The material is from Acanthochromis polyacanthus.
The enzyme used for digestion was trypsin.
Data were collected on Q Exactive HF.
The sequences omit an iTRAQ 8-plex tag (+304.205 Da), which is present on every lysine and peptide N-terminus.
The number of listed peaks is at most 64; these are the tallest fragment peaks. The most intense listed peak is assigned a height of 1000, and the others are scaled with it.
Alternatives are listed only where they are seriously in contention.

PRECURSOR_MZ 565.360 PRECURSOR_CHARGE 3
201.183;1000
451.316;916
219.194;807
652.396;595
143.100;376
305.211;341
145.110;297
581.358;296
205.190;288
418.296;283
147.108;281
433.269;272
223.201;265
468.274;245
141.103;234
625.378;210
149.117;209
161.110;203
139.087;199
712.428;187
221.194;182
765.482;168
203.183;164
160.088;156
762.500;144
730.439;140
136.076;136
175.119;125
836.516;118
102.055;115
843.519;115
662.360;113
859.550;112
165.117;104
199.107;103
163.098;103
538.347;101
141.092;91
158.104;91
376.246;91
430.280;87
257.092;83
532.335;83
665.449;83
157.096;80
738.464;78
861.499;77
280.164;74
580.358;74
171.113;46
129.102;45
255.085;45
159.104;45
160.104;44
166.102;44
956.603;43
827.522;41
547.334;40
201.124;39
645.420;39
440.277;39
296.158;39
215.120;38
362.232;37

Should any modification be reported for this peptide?
No, none.

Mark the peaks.
- 451.316: y1 +K
- 538.347: y2 +S
- 625.378: y3 +S
- 738.464: y4 +L
- 362.232: b1 +G
- 433.269: b2 +A
- 730.439: b5 +PVT
- 843.519: b6 +L
- 956.603: b7 +L
- 712.428: b5-H2O
- 305.211: intact tag

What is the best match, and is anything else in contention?
GAPVTLLLSSK
Conf.: firm
Lower-ranked matches: -